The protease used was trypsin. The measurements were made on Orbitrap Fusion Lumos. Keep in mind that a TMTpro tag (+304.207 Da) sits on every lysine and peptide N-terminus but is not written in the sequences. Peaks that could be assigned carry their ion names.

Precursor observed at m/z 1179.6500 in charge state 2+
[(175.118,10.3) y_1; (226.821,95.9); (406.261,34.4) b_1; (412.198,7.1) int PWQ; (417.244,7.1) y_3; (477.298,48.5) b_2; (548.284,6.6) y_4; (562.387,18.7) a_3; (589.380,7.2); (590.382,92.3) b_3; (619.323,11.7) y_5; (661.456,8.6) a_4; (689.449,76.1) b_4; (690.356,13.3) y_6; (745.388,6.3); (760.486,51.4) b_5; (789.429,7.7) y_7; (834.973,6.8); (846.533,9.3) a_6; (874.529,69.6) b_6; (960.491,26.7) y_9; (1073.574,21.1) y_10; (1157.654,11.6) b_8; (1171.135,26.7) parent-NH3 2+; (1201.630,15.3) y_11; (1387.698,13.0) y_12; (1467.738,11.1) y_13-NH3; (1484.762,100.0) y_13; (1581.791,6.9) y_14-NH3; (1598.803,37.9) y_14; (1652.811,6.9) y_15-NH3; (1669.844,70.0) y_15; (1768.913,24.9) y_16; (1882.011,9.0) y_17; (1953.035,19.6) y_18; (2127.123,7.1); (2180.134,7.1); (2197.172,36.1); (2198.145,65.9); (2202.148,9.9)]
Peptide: TALVANPWQLGNVAAMLER, very high
Modified residues: only the fixed ones
Molecular formula: C99[13C]7H173N27[15N]2O29S
Precursor error: +0.2 ppm
Share of listed intensity explained: 78%
Backbone bonds with an ion: 16 of 18
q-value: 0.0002